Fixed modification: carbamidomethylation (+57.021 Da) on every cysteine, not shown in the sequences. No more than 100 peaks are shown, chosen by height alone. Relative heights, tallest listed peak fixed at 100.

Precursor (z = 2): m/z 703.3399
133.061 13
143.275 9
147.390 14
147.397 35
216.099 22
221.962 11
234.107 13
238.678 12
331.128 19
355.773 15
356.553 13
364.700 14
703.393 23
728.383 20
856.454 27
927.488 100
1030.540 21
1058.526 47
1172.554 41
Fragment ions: 133.061 y1, 234.107 y2, 728.383 b6, 364.700 b6^2, 856.454 b7, 927.488 b8, 1058.526 b9, 1172.554 b10, 216.099 y2-18, 331.128 y3-17
Best match: RLDTLEQAMNTN
Confidence: 99%
PTMs: none
Precursor error: -1.1 ppm
Bond coverage: 6 of 11
From protein: Uncharacterized protein LOC113496472 (LOC113496472, A0A7E5VT48)
Residues whose order the peaks leave open: R1-E6

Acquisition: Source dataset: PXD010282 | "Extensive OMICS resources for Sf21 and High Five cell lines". Species in the dataset: Spodoptera frugiperda and Trichoplusia ni. Conditions of this sample: strain: High Five; material: cells; extract: tryptic peptides, high pH reversed-phase prefractionated; method: MaxQuant Andromeda peak list, HCD FTMS. Cleavage enzyme: trypsin. Peaks come from MaxQuant's processed lists, in which most multiply charged fragments are given as 1+.